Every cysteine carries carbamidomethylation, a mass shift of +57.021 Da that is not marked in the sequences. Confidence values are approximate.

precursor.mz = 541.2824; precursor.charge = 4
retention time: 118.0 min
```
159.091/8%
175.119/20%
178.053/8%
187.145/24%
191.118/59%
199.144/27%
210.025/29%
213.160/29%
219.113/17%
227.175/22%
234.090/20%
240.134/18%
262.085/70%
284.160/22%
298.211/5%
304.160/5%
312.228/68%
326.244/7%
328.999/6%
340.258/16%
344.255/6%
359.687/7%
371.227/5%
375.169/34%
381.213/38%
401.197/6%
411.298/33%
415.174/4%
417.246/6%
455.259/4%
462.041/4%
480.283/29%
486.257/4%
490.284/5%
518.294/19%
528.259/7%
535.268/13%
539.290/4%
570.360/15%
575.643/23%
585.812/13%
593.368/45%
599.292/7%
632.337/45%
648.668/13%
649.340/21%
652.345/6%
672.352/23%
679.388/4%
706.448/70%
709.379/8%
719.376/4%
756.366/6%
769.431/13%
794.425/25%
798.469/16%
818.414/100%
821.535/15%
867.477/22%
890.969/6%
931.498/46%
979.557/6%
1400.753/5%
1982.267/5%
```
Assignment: FAYGHGLIDEKIWNTLER (high, 99%)
Modifications: none | Molecular formula: C100H148N26O28 | Calculated monoisotopic mass: 2161.0956 Da | Precursor error: +2.2 ppm | Intensity explained: 31% | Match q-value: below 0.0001
Peak labels:
159.09  imm. W
175.12  y1
191.12  a2
219.11  b2
304.16  y2
371.23  internal-EKI
401.20  y6-NH3++
415.17  internal-YGHG
417.25  y3
486.26  internal-IDEK
518.29  y4
585.81  y9-H2O++
632.34  y5
648.67  y16+++
672.35  y17+++
818.41  y6
890.97  y15++
931.50  y7

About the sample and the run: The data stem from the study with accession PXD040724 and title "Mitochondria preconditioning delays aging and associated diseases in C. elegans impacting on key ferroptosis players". The sample was obtained from Caenorhabditis elegans. Experimental condition: material: whole worms; extract: tryptic digest of worm lysate. Proteolysis was carried out with trypsin. What were the spectra measured on? Q Exactive.